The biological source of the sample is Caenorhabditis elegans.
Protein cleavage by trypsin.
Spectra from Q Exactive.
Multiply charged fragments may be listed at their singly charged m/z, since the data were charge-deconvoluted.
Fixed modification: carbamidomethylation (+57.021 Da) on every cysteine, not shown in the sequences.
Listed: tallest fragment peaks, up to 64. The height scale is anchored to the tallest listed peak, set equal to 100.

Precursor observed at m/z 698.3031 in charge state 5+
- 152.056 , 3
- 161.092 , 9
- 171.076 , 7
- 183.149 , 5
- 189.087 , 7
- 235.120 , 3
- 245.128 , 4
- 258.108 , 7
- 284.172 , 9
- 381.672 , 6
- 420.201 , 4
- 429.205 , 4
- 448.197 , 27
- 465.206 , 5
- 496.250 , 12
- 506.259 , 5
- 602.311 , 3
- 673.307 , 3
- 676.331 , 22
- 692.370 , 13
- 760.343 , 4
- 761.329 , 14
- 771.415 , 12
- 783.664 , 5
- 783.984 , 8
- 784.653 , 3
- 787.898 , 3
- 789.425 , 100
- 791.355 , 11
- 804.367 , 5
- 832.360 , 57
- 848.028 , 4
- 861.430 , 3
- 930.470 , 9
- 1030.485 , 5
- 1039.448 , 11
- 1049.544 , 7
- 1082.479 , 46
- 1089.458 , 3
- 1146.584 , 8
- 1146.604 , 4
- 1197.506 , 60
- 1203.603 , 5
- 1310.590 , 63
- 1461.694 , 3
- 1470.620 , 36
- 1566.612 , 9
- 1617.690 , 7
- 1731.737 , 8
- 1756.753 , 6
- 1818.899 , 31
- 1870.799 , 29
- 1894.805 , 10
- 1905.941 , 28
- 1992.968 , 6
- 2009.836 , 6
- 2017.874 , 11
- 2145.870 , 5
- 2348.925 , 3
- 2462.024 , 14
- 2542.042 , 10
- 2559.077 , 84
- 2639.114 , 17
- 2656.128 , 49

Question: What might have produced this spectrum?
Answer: FYHPSEAPPISDHDYNFCIDYQNR(cit)GCQR, probability 0.90; else FYHPSEAPPISDHDYNFCIDYQNRGCQR(cit), probability 0.05

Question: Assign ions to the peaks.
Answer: 235.120 internal HP, 420.201 a3, 448.197 b3, 465.206 b8^2, 673.307 b17^3, 761.329 b6, 783.664 y18^3, 791.355 y6, 804.367 a7, 832.360 b7, 1082.479 y8, 1089.458 b18^2, 1197.506 y9, 1310.590 y10, 1470.620 y11, 1617.690 y12, 1731.737 y13, 1756.753 b15, 1870.799 b16, 1894.805 y14, 2009.836 y15, 2017.874 b17, 2348.925 y18, 2462.024 y19, 2542.042 y20-17, 2559.077 y20, 2639.114 y21-17, 2656.128 y21

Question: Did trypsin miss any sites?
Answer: Missed sites: 0.

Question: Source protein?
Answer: C3H1-type domain-containing protein (CELE_Y53G8AR.9, Q9N3F7), residues 75 to 102.

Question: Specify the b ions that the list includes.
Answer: b3, b6, b7, b8, b15, b16, b17 and b18.

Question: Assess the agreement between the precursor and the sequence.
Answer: The expected m/z is 698.3029, making the error +0.3 ppm.